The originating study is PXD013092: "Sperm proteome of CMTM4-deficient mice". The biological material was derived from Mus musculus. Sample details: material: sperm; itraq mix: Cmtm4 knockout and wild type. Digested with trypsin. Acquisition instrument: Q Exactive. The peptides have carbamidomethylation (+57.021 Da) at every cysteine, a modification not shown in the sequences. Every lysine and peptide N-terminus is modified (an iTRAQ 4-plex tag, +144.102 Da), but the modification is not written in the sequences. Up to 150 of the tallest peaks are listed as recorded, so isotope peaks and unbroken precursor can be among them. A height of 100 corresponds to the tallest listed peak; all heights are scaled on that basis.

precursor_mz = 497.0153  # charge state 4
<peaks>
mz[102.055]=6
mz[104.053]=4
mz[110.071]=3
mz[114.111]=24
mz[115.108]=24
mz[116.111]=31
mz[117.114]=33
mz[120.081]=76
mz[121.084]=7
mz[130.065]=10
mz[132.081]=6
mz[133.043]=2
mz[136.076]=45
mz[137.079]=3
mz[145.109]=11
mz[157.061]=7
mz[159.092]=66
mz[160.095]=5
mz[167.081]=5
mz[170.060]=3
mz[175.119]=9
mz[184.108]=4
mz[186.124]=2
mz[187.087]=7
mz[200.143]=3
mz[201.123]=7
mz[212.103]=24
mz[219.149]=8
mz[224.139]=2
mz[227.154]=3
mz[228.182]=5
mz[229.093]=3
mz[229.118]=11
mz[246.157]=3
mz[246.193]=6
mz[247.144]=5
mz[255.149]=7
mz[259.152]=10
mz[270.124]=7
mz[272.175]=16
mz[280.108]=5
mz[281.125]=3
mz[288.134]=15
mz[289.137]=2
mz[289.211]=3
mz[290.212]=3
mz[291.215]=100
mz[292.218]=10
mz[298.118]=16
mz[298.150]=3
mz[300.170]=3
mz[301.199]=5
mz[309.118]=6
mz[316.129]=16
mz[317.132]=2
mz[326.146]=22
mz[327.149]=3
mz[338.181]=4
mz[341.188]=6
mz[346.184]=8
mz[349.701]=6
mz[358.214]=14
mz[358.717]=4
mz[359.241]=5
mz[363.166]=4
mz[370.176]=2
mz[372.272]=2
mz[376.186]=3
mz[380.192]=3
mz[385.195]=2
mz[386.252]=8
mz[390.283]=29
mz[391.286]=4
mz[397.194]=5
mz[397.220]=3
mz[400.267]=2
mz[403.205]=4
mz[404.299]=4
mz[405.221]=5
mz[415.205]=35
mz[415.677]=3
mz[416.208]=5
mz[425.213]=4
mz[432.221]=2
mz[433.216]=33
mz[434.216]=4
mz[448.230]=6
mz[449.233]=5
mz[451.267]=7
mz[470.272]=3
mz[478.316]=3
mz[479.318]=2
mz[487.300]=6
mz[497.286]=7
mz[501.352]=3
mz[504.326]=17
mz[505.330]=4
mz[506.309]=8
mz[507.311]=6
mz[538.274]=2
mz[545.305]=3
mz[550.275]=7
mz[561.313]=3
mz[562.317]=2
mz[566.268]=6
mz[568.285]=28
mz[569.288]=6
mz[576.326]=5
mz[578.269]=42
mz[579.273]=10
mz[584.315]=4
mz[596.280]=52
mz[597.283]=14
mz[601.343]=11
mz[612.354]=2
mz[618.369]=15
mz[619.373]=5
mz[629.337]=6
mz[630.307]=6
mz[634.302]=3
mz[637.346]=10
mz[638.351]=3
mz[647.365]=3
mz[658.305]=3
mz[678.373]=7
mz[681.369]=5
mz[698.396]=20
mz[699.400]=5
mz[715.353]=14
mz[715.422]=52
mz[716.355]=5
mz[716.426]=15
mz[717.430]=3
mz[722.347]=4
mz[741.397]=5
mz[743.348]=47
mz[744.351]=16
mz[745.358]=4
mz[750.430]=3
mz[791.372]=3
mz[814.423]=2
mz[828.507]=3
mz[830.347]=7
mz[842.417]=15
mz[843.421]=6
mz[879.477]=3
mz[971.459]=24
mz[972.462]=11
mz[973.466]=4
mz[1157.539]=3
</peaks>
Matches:
- NSSYFVEWIPNNVK (99%)
Calculated mass: 1984.0298 Da
Explained intensity: 79%
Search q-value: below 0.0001
Precursor neutral mass: 1984.032 Da
Residues whose order the peaks leave open: none
Fragment annotation: y1 at 291.215, y2 at 390.283, y3 at 504.326, y4 at 618.369, y5 at 715.422, y5(2+) at 358.214, y6 at 828.507, b1 at 259.152, b2 at 346.184, b3 at 433.216, b4 at 596.280, b5 at 743.348, b6 at 842.417, b7 at 971.459, b8 at 1157.539, y2-H2O at 372.272, y3-NH3 at 487.300, y4-NH3 at 601.343, y5-NH3 at 698.396, y5-NH3(2+) at 349.701, b3-H2O at 415.205, b4-H2O at 578.269, a3 at 405.221, a4 at 568.285, a5 at 715.353, a6 at 814.423, internal PN-CO at 184.108, internal VE-CO at 201.123, internal PN at 212.103, internal FV-CO at 219.149, internal NN at 229.093, internal VE at 229.118, internal FV at 247.144, internal WI-CO at 272.175, internal EW-CO at 288.134, internal EW-H2O at 298.118, internal WI at 300.170, internal EW at 316.129, internal PNN at 326.146, internal FVE at 376.186, internal WIP at 397.220, internal PNNV at 425.213, imm E at 102.055, imm F at 120.081, imm Y at 136.076, imm W at 159.092, intact tag at 145.109, reporter ion at 114.111, reporter ion at 115.108, reporter ion at 116.111, reporter ion at 117.114, imm F 13C at 121.084, imm Y 13C at 137.079, imm W 13C at 160.095, internal EW-CO 13C at 289.137, y1 13C at 292.218, internal EW 13C at 317.132, internal PNN 13C at 327.149, y5(2+) 13C at 358.717, y2 13C at 391.286, b3-H2O 13C at 416.208, b3 13C at 434.216, y3 13C at 505.330, a4 13C at 569.288, b4-H2O 13C at 579.273, b4 13C at 597.283, y4 13C at 619.373, y5-NH3 13C at 699.400, a5 13C at 716.355, y5 13C at 716.426, y5 13C2 at 717.430, b5 13C at 744.351, b5 13C2 at 745.358, b6 13C at 843.421, b7 13C at 972.462, b7 13C2 at 973.466